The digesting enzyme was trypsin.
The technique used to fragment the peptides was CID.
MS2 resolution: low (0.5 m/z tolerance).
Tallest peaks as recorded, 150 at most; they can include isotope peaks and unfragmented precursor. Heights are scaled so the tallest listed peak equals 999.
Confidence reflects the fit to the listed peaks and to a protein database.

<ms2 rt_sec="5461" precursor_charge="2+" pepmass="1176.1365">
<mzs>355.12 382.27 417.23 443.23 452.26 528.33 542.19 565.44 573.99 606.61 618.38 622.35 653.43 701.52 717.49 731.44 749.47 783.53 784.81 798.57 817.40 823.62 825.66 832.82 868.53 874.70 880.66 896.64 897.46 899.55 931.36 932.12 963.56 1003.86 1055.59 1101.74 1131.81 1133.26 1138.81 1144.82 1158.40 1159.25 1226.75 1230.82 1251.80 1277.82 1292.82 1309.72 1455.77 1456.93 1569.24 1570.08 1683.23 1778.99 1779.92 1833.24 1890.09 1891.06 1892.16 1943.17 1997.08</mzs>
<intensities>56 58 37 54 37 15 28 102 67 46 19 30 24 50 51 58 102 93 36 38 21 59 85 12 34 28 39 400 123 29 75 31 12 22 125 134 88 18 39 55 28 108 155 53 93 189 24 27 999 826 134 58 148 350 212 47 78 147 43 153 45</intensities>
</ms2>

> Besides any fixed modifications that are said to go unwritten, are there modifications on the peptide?
Yes. Modification list: oxidation on M5.

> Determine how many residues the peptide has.
Peptide length = 21 residues.

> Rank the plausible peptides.
- LQLAM(+15.99)PLLPQEVQQQGVSVEK	99%

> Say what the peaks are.
y_6 = 618.38; y_8 = 874.70; y_10 = 1101.74; y_11 = 1230.82; y_13 = 1455.77; y_16 = 1778.99; y_18 = 1997.08; y_19^2+ = 1055.59; b_7 = 783.53; b_8 = 896.64; b_17 = 1890.09; b_6-NH3 = 653.43; a_8 = 868.53; b_8 M+1 = 897.46; y_13 M+1 = 1456.93; y_16 M+1 = 1779.92

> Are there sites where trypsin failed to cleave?
No site was missed.

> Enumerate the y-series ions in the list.
y6, y8, y10, y11, y13, y16, y18 and y19.

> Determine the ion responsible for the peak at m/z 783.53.
m/z 783.53 is identified as b_7, representing the first 7 residues (LQLAMPL), charge 1+.